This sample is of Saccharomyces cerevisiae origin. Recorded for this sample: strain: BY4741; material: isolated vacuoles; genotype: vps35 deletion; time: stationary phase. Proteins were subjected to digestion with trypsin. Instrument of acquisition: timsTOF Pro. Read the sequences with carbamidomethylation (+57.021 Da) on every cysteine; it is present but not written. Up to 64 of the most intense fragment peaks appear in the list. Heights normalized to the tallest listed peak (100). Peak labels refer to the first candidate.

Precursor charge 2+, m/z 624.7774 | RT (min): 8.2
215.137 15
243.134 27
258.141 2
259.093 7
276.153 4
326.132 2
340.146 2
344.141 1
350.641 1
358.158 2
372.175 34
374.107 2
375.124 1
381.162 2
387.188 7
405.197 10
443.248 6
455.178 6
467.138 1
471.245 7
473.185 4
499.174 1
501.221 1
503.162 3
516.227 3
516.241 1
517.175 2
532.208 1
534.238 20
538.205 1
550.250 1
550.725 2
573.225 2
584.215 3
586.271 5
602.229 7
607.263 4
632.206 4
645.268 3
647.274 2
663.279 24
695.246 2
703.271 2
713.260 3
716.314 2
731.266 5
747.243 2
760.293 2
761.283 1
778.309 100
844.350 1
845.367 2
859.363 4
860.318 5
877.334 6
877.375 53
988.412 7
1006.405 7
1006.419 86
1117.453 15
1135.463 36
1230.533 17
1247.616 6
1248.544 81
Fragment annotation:
y2 +EK: 276.15
y3 +E: 405.20
y4 +E: 534.24
y5 +E: 663.28
y6 +D: 778.31
y7 +V: 877.38
y8 +E: 1006.42
y9 +E: 1135.46
b2 +LE: 243.13
b3 +E: 372.18
b4 +V: 471.25
b5 +D: 586.27
b7 +EE: 844.35
y2-H2O: 258.14
y3-H2O: 387.19
y4-H2O: 516.23
y5-H2O: 645.27
y6-H2O: 760.29
y6-NH3: 761.28
y7-H2O: 859.36
y8-H2O: 988.41
y9-H2O: 1117.45
a2: 215.14
a4: 443.25
precursor: 1248.54
int(EE): 259.09
int(EEV): 358.16
int(EEVD): 473.19
int(DEEE): 503.16
int(EEEE): 517.18
Rank 1: LEEVDEEEEK (prob. 99%)
PTMs: none
Theoretical neutral mass: 1247.5405 Da
Precursor mass error: -0.2 ppm
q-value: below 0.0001
Protein: ATP-dependent molecular chaperone HSP82 (HSP82, P02829)
Position in protein: 244-253
Neutral mass: 1247.540 Da
Order taken from the database: E9-K10